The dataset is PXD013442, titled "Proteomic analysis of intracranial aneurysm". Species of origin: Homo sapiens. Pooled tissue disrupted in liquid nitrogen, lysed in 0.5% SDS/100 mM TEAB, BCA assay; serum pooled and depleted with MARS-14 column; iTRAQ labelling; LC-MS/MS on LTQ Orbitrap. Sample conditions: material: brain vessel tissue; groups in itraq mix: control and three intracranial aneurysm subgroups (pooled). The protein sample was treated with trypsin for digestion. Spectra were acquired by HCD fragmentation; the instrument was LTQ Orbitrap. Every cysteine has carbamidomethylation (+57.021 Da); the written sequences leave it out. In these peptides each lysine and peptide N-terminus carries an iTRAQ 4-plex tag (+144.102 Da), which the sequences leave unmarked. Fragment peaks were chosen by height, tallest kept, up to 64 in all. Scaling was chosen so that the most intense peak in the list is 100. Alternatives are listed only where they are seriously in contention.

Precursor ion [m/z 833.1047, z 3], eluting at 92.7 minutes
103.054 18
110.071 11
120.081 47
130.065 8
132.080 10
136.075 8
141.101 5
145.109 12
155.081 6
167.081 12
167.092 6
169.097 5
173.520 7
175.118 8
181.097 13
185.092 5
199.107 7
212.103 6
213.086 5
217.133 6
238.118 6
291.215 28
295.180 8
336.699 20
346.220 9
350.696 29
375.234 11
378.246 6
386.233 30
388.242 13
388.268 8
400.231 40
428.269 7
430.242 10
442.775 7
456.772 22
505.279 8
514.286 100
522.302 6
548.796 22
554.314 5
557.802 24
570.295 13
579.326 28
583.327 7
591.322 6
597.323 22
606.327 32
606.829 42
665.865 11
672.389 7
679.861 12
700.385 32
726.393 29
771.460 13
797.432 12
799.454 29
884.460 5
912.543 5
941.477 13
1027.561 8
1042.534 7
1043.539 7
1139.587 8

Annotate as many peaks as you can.
  175.118 y1
  375.234 y3
  522.302 y4
  579.326 y5
  726.393 y6
  797.432 y7
  884.460 y8
  941.477 y9
  1042.534 y10
  1139.587 y11
  570.295 y11(2+)
  388.242 b2
  700.385 b5
  350.696 b5(2+)
  799.454 b6
  400.231 b6(2+)
  912.543 b7
  456.772 b7(2+)
  1027.561 b8
  514.286 b8(2+)
  557.802 b9(2+)
  606.327 b10(2+)
  679.861 b11(2+)
  505.279 y4-17
  554.314 b4-18
  548.796 b9-18(2+)
  597.323 b10-18(2+)
  672.389 a5
  771.460 a6
  167.081 PS-18 internal
  181.097 PT-18 internal
  185.092 PS internal
  199.107 PT internal
  120.081 Imm-F
  145.109 intact tag
  606.829 b10(2+) 13C
  1043.539 y10 13C

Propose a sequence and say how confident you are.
{"SRPSQVLDSPFPTGSAFGFSLR": "high"}

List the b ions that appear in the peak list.
b2, b5, b6, b7, b8, b9, b10 and b11.

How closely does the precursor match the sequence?
The calculated m/z equals 833.1034; accordingly, the error equals +1.6 ppm.

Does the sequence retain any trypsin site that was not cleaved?
No missed cleavages.